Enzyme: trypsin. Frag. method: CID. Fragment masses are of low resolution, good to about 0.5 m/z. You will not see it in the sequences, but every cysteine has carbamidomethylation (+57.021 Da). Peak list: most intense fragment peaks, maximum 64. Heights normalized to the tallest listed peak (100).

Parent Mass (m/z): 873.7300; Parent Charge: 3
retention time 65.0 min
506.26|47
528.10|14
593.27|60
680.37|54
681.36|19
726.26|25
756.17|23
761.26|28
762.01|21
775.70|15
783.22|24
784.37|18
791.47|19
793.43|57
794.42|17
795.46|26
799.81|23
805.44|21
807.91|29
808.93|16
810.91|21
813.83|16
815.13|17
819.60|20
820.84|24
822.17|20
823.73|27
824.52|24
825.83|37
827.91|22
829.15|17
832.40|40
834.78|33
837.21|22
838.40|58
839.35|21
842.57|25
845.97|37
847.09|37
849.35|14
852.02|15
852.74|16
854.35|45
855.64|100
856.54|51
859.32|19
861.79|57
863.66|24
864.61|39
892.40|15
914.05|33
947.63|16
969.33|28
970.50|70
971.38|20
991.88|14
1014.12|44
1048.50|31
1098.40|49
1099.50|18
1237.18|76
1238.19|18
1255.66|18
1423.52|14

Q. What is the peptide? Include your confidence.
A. AEPDDPTGADEPDLSGCVLSSPYVK
Posterior probability: 99%

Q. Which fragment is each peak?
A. 506.26 y4, 593.27 y5, 680.37 y6, 793.43 y7, 892.40 y8, 761.26 y14++, 825.83 y15++, 947.63 y18++, 528.10 b5, 726.26 b7, 783.22 b8, 854.35 b9, 969.33 b10, 1098.40 b11, 1423.52 b14, 864.61 b17++, 914.05 b18++, 970.50 b19++, 1014.12 b20++, 1237.18 b24++, 1048.50 b21-H2O++, 681.36 y6 13C, 794.42 y7 13C, 1099.50 b11 13C

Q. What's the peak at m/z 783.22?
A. The m/z 783.22 peak is b8, meaning the first 8 residues (AEPDDPTG), charge 1+.

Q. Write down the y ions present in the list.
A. y4, y5, y6, y7, y8, y14, y15 and y18.

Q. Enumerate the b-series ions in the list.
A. b5, b7, b8, b9, b10, b11, b14, b17, b18, b19, b20 and b24.